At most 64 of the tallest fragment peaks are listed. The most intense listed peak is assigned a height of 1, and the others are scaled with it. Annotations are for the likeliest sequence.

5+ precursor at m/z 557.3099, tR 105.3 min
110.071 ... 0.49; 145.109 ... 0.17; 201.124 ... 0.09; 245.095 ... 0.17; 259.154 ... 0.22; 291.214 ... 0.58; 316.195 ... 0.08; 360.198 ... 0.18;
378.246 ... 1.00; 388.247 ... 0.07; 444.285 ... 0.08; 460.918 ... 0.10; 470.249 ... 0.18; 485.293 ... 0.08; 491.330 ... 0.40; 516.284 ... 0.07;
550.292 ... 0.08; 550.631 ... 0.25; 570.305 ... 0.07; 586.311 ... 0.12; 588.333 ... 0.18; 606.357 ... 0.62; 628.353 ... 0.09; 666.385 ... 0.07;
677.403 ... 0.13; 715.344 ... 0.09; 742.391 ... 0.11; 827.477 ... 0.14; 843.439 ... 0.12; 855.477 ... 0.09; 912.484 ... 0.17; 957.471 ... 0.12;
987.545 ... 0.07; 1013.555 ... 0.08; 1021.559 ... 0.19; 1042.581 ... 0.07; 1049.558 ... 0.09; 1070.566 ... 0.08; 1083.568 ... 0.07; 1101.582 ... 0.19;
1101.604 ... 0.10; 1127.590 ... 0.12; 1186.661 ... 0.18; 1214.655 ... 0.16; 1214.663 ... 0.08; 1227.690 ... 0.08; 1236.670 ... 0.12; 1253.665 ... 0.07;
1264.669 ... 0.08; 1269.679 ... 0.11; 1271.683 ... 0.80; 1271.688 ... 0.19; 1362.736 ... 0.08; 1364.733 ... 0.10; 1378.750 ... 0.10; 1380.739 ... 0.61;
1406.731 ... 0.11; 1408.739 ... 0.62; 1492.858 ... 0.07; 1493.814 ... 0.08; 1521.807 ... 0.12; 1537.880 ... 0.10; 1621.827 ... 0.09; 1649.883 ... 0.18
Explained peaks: 291.214 -> y1 +K[iTRAQ4plex], 378.246 -> y2 +S, 491.330 -> y3 +L, 606.357 -> y4 +D, 677.403 -> y5 +A, 259.154 -> b1 +[iTRAQ4plex]-N, 360.198 -> b2 +T, 715.344 -> b5 +PEE, 987.545 -> b6 +K[iTRAQ4plex], 1101.582 -> b8 +GG, 1214.663 -> b9 +I, 1271.683 -> b10 +G, 1408.739 -> b11 +H, 470.249 -> b11^3, 1521.807 -> b12 +I, 1649.883 -> b13 +Q, 550.631 -> b13^3, 588.333 -> b14^3 +L, 1493.814 -> y12-18, 1083.568 -> b8-18, 1253.665 -> b10-18, 1186.661 -> a9, 1380.739 -> a11, 201.124 -> internal LS, 245.095 -> internal PM[Oxidation], 110.071 -> imm H, 145.109 -> cleaved tag
Peptide: [iTRAQ4plex]-NTPEEK[iTRAQ4plex]GGIGHIQLPM[Oxidation]VADLSK[iTRAQ4plex]
Confidence: confident
Mods: an iTRAQ 4-plex tag on the N-terminus, an iTRAQ 4-plex tag on K6, oxidation on M16 and an iTRAQ 4-plex tag on K22
Theoretical neutral mass: 2781.5060 Da
Precursor error: +2.5 ppm
Species: Acidithiobacillus ferrooxidans
Neutral mass: 2781.513 Da
Order not shown by the fragments: P3-E5, P15-V17

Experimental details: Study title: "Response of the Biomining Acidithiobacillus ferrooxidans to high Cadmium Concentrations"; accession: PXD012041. Biological source: Acidithiobacillus ferrooxidans ATCC 53993. The sample: strain: ATCC 53993; material: cells; itraq mix: control (114), adapted to 100 mM CdSO4 (115), 60 min shock in 75 mM CdSO4 (116). The digestion used trypsin. The mass spectrometer used for acquisition was TripleTOF 5600.